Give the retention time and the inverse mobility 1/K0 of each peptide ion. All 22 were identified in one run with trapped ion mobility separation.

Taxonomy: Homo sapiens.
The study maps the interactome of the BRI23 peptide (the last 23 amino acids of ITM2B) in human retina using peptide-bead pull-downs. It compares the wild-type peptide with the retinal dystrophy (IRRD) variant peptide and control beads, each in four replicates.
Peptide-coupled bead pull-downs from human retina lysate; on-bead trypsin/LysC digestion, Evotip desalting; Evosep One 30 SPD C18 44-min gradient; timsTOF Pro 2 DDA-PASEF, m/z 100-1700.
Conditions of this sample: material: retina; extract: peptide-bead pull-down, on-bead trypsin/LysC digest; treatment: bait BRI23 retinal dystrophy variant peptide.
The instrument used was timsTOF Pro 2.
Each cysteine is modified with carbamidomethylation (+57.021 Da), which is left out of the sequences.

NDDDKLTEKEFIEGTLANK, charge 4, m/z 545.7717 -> 1/K0 0.906, RT 28.0 min
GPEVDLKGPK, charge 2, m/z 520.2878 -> 1/K0 0.874, RT 11.4 min
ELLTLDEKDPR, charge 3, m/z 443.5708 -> 1/K0 0.799, RT 19.6 min
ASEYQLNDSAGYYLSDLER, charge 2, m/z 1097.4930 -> 1/K0 1.234, RT 35.6 min
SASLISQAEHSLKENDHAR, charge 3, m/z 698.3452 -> 1/K0 0.948, RT 23.5 min
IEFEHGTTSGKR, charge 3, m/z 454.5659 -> 1/K0 0.773, RT 8.0 min
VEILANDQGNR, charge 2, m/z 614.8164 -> 1/K0 0.901, RT 12.7 min
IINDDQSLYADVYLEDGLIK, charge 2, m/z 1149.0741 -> 1/K0 1.234, RT 40.2 min
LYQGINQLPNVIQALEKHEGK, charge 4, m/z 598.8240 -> 1/K0 0.853, RT 40.3 min
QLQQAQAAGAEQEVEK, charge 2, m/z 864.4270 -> 1/K0 1.077, RT 12.4 min
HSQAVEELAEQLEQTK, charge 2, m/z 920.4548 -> 1/K0 1.162, RT 31.9 min
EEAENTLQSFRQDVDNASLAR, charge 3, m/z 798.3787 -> 1/K0 0.959, RT 31.8 min
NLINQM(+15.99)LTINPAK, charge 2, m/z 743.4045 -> 1/K0 1.028, RT 38.3 min
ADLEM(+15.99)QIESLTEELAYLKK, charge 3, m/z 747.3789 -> 1/K0 0.986, RT 42.4 min
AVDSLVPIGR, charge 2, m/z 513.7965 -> 1/K0 0.853, RT 25.5 min
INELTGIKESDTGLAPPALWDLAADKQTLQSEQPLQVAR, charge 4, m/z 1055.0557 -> 1/K0 1.208, RT 40.6 min
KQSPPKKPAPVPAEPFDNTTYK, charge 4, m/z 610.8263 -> 1/K0 0.939, RT 15.4 min
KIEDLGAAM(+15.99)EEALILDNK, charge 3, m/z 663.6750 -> 1/K0 0.924, RT 40.4 min
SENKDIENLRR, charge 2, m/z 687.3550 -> 1/K0 0.952, RT 8.6 min
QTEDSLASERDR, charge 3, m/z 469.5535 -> 1/K0 0.776, RT 7.4 min
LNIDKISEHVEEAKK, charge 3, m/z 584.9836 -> 1/K0 0.864, RT 17.8 min
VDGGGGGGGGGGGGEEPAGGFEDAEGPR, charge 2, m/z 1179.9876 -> 1/K0 1.204, RT 16.3 min